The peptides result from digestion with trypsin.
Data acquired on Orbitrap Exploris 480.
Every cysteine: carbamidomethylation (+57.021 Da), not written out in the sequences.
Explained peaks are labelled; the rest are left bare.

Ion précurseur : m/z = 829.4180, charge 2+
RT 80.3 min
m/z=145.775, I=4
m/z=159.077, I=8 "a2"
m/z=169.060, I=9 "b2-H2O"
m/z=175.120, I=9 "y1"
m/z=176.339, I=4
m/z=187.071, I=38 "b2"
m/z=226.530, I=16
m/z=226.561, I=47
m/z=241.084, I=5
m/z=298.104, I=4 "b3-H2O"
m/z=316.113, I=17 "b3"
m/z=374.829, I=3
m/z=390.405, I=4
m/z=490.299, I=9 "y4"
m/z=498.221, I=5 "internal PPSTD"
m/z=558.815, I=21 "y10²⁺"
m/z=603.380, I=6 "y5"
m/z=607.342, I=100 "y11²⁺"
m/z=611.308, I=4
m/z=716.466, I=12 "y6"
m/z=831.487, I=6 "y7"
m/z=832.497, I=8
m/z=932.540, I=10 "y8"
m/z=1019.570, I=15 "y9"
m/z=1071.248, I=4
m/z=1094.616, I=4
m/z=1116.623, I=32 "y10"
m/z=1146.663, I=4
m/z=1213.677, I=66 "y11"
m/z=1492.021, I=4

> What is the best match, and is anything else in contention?
[Acetyl]-SGEEPPSTDIITLTR, probability 99%

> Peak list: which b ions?
b2 and b3.

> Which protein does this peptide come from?
Fructose-1,6-bisphosphatase (DAEQUDRAFT_689612, A0A165QZ70, Daedalea quercina), residues 2 to 16.